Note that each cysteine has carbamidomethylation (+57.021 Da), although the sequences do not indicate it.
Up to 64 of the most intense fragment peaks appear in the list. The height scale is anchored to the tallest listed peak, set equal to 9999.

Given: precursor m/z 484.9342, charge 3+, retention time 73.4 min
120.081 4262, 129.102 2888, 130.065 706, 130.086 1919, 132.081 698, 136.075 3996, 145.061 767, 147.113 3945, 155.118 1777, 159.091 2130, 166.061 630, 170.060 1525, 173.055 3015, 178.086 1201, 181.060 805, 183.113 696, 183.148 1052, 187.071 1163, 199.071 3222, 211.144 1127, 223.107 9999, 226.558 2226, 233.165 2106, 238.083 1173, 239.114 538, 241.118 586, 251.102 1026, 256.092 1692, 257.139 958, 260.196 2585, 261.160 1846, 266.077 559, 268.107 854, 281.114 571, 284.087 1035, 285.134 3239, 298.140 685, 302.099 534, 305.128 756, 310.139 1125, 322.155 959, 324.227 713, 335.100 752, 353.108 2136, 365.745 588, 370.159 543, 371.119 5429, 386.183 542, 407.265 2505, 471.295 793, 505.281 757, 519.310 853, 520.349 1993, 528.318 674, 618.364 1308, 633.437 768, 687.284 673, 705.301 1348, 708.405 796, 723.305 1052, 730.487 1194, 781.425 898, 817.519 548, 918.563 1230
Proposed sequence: SYFHTSPLIFIK (0.99)
Molecular formula: C72H105N15O17; Error: -0.4 ppm; Intensity explained: 56%; Bond coverage: 10 of 11; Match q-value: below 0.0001; Neutral mass: 1451.781 Da; Residues the ladder does not order: S1-Y2
Assigned peaks: F immonium (120.081) | y1-H2O+ (129.102) | y1-NH3+ (130.086) | Y immonium (136.075) | y1+ (147.113) | int. PL-CO (183.148) | int. PL (211.144) | a2+ (223.107) | int. IF-CO (233.165) | int. HT (239.114) | b2+ (251.102) | int. FH-CO (257.139) | y2+ (260.196) | int. IF (261.160) | int. FH (285.134) | int. PLI (324.227) | y6++ (365.745) | int. FHT (386.183) | y3+ (407.265) | int. PLIF (471.295) | y9-H2O++ (519.310) | y4+ (520.349) | y9++ (528.318) | y5+ (633.437) | b6-H2O+ (705.301) | b6+ (723.305) | y6+ (730.487) | y7+ (817.519) | y8+ (918.563)

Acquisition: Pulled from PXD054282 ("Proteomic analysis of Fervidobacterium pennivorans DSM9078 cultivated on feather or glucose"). The biological source of the sample is Fervidobacterium pennivorans DSM 9078. Conditions of this sample: strain: DSM 9078; genome: CP003260. The digestion used trypsin. Analysis was carried out on Orbitrap Exploris 480.